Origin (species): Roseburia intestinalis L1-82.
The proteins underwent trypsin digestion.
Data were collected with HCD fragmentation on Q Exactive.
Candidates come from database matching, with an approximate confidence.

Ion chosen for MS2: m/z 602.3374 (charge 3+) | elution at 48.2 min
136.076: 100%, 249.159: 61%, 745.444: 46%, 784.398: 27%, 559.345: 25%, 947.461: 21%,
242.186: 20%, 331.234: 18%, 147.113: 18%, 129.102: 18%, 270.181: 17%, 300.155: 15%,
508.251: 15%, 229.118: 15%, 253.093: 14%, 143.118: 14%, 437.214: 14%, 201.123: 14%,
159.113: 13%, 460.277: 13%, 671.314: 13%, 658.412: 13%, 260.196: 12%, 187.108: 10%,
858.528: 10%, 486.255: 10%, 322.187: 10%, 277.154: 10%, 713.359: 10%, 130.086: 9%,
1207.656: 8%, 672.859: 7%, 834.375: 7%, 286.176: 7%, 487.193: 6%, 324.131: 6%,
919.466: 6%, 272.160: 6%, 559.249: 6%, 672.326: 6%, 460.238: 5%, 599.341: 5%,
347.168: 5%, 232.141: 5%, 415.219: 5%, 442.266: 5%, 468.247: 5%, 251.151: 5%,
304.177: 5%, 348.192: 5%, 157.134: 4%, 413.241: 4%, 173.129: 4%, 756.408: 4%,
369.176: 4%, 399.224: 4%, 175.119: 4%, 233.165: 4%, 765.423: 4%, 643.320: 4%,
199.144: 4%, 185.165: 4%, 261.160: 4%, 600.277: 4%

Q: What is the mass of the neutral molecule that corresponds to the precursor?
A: 1803.990 Da, found by subtracting 1.00728 from the m/z and multiplying the difference by 3.

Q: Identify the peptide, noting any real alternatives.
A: YIALHDAYISVVEALK (prob. 0.99)

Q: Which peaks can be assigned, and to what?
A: y1-H2O 129.10, y1-NH3 130.09, Y immonium 136.08, y1 147.11, int(SV-CO) 159.11, int(IS-CO) 173.13, int(SV) 187.11, int(VV) 199.14, int(IS) 201.12, int(VE) 229.12, y2-H2O 242.19, a2 249.16, int(LH) 251.15, int(HD) 253.09, y2 260.20, b2 277.15, int(SVV) 286.18, int(VEA) 300.16, int(ALH) 322.19, int(HDA) 324.13, y3 331.23, b3 348.19, int(VVEA) 399.22, int(VEAL) 413.24, int(SVVE) 415.22, int(ALHD) 437.21, y4-H2O 442.27, y4 460.28, int(HDAY) 487.19, y5 559.35, y6 658.41, y12++ 672.86, b6 713.36, y7 745.44, y14-NH3++ 756.41, b7 784.40, y8 858.53, a8 919.47, b8 947.46, y11 1207.66

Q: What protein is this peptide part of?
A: CTP synthase (pyrG, A0AAQ2U9P7), residues 300 to 315.

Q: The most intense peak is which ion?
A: That's Y immonium at m/z 136.076, in other words the immonium ion of tyrosine.